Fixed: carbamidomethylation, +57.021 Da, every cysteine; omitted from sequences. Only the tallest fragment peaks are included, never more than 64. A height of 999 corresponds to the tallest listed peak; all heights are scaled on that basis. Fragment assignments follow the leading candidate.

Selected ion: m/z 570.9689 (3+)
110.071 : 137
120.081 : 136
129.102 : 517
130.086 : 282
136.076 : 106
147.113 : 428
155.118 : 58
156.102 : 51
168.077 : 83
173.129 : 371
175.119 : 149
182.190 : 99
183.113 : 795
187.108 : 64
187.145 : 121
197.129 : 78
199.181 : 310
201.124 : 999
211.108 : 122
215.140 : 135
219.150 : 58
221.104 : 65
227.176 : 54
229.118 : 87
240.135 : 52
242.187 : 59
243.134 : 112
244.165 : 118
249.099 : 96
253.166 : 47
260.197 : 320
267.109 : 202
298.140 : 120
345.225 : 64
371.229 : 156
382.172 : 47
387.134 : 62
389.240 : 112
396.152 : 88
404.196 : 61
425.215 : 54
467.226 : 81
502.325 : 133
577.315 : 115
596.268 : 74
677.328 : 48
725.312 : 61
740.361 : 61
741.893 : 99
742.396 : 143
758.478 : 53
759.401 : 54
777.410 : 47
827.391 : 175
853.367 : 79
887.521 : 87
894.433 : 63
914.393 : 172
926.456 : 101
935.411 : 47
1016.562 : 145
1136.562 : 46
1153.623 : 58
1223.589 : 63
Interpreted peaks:
y1 +K	147.113
y2 +L	260.197
y3 +E	389.240
y4 +L	502.325
y6 +QK	758.478
y7 +E	887.521
y8 +E	1016.562
y9 +H	1153.623
y9^2	577.315
y12^2 +SLE	741.893
b2 +EV	229.118
y1-H2O	129.102
y1-NH3	130.086
y2-H2O	242.187
y3-H2O	371.229
b2-H2O	211.108
b3-H2O	298.140
b6-H2O	677.328
b8-H2O	935.411
a2	201.124
internal EHE	396.152
internal SLEH	467.226
immonium H	110.071
y12^2+i	742.396
Best hit: EVSLEHEEQKLELK - very strong, 99%
Calculated monoisotopic mass: 1709.8836 Da; Error: +0.8 ppm; Matched intensity: 49%; Bonds covered: 9 of 13; From protein: Citron Rho-interacting kinase (CIT, O14578); Location: 860-873; Taxon: Homo sapiens

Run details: Source species: Homo sapiens. The sample: clinical group: histologically normal; time: adult; material: frontal cortex; extract: SDS-PAGE gel protein fractionation; method: gel fractionation, LTQ Orbitrap Elite; fraction: 04. For digestion, trypsin was used. Ion dissociation was performed by HCD.